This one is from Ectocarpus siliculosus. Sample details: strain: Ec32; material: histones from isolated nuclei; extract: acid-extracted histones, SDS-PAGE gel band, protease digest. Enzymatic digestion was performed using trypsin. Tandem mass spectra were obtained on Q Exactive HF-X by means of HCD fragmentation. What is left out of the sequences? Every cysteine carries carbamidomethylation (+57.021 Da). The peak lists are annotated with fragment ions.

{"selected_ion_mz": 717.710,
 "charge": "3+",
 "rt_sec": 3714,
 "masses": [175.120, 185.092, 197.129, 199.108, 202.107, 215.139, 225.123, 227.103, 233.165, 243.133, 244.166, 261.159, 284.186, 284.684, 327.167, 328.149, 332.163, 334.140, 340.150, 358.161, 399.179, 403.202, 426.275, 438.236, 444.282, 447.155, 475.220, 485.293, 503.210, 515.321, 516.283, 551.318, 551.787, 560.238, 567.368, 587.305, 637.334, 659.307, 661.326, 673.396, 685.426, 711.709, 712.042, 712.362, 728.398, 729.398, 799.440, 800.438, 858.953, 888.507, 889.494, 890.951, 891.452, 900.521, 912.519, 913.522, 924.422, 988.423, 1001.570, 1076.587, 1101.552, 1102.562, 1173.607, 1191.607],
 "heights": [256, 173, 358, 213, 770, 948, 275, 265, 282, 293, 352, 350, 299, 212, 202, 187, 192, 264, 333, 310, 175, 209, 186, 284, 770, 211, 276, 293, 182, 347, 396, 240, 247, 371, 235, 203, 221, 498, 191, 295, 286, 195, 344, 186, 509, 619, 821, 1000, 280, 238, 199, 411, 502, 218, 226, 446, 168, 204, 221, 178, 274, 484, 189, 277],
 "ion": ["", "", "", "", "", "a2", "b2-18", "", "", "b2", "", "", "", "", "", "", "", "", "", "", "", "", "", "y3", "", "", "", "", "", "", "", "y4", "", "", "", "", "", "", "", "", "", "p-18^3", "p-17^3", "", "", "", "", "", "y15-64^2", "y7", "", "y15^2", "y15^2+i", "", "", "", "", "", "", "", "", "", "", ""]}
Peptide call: EIKPETFSALM(ox)SHILYQK, good
PTMs: oxidation on M11
Elemental formula: C98H155N23O29S
Calculated mass: 2150.1082 Da
Matched intensity: 19%
Bonds covered: 5 of 17
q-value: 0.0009
Source protein: Proteasome subunit beta (Esi_0339_0017, D7FY33)
Location: 81-98
Taxon: Ectocarpus siliculosus
Neutral mass: 2150.108 Da
Residues the ladder does not order: E1-I2, P4-M11, S12-I14, Y16-K18